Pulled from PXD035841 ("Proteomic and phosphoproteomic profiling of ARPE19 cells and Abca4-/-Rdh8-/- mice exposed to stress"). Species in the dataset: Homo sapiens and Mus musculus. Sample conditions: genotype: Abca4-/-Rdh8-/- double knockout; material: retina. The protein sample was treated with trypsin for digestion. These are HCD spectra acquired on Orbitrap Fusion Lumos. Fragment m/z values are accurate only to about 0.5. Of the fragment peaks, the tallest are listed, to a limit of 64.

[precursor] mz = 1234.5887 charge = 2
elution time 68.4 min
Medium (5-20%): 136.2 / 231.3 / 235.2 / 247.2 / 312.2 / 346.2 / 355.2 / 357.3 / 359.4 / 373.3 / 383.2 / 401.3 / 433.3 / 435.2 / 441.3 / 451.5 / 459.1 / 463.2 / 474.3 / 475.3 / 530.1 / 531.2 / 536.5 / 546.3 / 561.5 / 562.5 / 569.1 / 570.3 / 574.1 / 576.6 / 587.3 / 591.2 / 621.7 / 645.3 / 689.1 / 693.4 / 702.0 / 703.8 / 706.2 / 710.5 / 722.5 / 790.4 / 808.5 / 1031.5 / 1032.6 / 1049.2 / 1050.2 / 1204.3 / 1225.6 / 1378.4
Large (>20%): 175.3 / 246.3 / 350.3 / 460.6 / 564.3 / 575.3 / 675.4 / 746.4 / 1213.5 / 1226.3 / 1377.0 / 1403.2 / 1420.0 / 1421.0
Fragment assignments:
175.3 → y1 +R
246.3 → y2 +A
359.4 → y3 +I
460.6 → y4 +T
575.3 → y5 +D
746.4 → y6 +K[Carbamyl]
1420.0 → y12
710.5 → y12^2+
235.2 → b2 +YA
350.3 → b3 +D
463.2 → b4 +L
564.3 → b5 +T
693.4 → b6 +E
808.5 → b7 +D
546.3 → b5-H2O
675.4 → b6-H2O
790.4 → b7-H2O
1031.5 → b9-H2O
435.2 → a4
1225.6 → precursor-H2O^2+
1421.0 → y12 13C
ID: YADLTEDQLPSC[Carbamidomethyl]ESLK[Carbamyl]DTIAR
Est. probability: 90%
Lower-ranked matches: nothing close
Modifications: carbamidomethylation on C12 and carbamylation on K16
Formula: C103H166N28O40S
Calculated monoisotopic mass: 2467.1537 Da
Mass error: +3.7 ppm
Explained intensity: 49%
Bonds covered: 13 of 20
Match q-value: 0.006
Precursor neutral mass: 2467.163 Da
Order taken from the database: Y1-A2, Q8-L9, P10-L15